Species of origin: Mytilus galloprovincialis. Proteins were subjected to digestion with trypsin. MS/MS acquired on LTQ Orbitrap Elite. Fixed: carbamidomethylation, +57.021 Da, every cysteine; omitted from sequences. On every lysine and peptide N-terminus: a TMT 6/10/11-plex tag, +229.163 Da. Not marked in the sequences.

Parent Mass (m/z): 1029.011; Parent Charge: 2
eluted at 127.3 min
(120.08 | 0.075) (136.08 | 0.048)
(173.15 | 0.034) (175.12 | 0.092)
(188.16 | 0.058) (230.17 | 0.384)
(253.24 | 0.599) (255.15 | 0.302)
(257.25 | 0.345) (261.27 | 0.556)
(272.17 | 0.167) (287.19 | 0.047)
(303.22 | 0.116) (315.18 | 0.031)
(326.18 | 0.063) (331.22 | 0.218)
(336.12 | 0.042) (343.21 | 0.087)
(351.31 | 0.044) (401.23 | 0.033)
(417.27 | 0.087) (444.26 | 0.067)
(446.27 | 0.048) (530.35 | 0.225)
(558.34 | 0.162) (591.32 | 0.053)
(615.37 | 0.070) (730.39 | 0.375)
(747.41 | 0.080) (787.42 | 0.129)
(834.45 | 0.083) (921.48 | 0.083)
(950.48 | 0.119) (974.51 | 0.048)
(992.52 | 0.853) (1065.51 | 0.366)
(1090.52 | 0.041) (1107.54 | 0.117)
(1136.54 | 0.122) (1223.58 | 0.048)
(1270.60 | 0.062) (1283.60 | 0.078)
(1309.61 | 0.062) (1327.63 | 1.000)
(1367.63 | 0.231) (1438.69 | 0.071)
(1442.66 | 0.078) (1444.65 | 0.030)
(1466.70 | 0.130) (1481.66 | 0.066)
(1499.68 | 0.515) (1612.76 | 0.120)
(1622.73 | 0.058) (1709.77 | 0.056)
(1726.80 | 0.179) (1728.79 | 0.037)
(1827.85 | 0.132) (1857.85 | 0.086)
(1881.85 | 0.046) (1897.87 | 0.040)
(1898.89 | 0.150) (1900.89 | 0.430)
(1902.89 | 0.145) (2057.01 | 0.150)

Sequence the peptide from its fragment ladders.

Since the precursor at m/z 1029.011 has charge 2+, its neutral mass is 2056.007 Da.

Take water plus a proton (19.018) as the start and read the y series from the C-terminus:
y1 175.12: +156.10 = R
y2 272.17: +97.05 = P
y3 343.21: +71.04 = A
y4 444.26: +101.05 = T
y5 591.32: +147.06 = F
y 747.41: +156.09 = a gap (could be R, or G + V, in either order)
y 834.45: +87.04 = S
y 921.48: +87.03 = S
y 992.52: +71.04 = A
y 1107.54: +115.02 = D
y 1270.60: +163.06 = Y
y 1327.63: +57.03 = G
y 1442.66: +115.03 = D
y 1499.68: +57.02 = G
y 1612.76: +113.08 = L/I
y 1726.80: +114.04 = N
Delta (MH+ - last y): 330.21 = T with the terminal +229.16

b ions: N-terminus first, starting mass one proton (1.007):
b1 331.22: +330.21 = T with the terminal +229.16
b3 558.34: +227.12 = a gap (could be A + R, or L/I + N, or Q + V, in either order)
b4 615.37: +57.03 = G
b5 730.39: +115.02 = D
b6 787.42: +57.03 = G
b7 950.48: +163.06 = Y
b8 1065.51: +115.03 = D
b9 1136.54: +71.03 = A
b10 1223.58: +87.04 = S
b12 1367.63: +144.05 = a gap (could be G + S, in either order)
b13 1466.70: +99.07 = V

From b 1367.63, y 747.41 and the neutral mass: 57.02 = G

It matches TNIGDGYDASSGVFTAPR, which is 2056.006 Da by calculation. The mass differences alone cannot distinguish L from I.

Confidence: 0.99
Peaks accounted for: F immonium 120.08; Y immonium 136.08; y1 175.12; tag ion 230.17; y2-17 255.15; y2 272.17; a1 303.22; y3-17 326.18; b1 331.22; internal-DGY 336.12; y3 343.21; a2 417.27; y4 444.26; a3 530.35; b3 558.34; y5 591.32; b4 615.37; b5 730.39; y7 747.41; b6 787.42; y8 834.45; y9 921.48; b7 950.48; y10-18 974.51; y10 992.52; b8 1065.51; y11-17 1090.52; y11 1107.54; b9 1136.54; b10 1223.58; y12 1270.60; y13-18 1309.61; y13 1327.63; b12 1367.63; y14 1442.66; b13 1466.70; y15-18 1481.66; y15 1499.68; y16 1612.76; y17-17 1709.77; y17 1726.80; prec 2057.01